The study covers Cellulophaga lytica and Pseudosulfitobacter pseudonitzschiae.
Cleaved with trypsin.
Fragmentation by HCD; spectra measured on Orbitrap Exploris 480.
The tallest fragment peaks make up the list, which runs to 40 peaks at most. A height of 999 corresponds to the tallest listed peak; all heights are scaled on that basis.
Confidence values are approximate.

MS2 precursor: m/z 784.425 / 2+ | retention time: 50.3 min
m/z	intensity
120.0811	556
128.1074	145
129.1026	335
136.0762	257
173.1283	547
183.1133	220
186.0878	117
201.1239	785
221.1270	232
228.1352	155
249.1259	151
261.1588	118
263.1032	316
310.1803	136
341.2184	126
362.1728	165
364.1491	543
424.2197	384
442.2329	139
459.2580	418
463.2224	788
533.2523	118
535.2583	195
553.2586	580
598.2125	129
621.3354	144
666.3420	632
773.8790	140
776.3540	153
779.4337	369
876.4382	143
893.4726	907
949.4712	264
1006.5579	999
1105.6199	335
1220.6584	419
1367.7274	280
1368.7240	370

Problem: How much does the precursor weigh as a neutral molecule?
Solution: Using (m/z − 1.00728) × 2, the mass is 1566.835 Da.

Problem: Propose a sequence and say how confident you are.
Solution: VTFDVLNIIENYK
Confidence: 99%
Alternatives: none close

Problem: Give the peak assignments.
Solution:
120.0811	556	immonium F
128.1074	145	?
129.1026	335	y1-H2O
136.0762	257	immonium Y
173.1283	547	a2
183.1133	220	b2-H2O
186.0878	117	?
201.1239	785	b2
221.1270	232	internal TF-CO
228.1352	155	internal LN
249.1259	151	internal TF
261.1588	118	?
263.1032	316	internal FD
310.1803	136	y2
341.2184	126	internal LNI
362.1728	165	internal FDV
364.1491	543	internal TFD
424.2197	384	y3
442.2329	139	internal DVLN
459.2580	418	?
463.2224	788	b4
533.2523	118	?
535.2583	195	y4-H2O
553.2586	580	y4
598.2125	129	?
621.3354	144	?
666.3420	632	y5
773.8790	140	?
776.3540	153	?
779.4337	369	y6
876.4382	143	y7-NH3
893.4726	907	y7
949.4712	264	?
1006.5579	999	y8
1105.6199	335	y9
1220.6584	419	y10
1367.7274	280	y11
1368.7240	370	y11 isotope

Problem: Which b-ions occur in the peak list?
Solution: b2 and b4.

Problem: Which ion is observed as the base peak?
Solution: Identity of m/z 1006.5579: y8 - the last 8 residues (LNIIENYK), charge 1+.

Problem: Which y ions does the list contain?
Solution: y2, y3, y4, y5, y6, y7, y8, y9, y10 and y11.

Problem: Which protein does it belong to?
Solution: D-lactate dehydrogenase (Cytochrome) (Celly_2821, F0RBI8, Cellulophaga lytica), residues 879 to 891.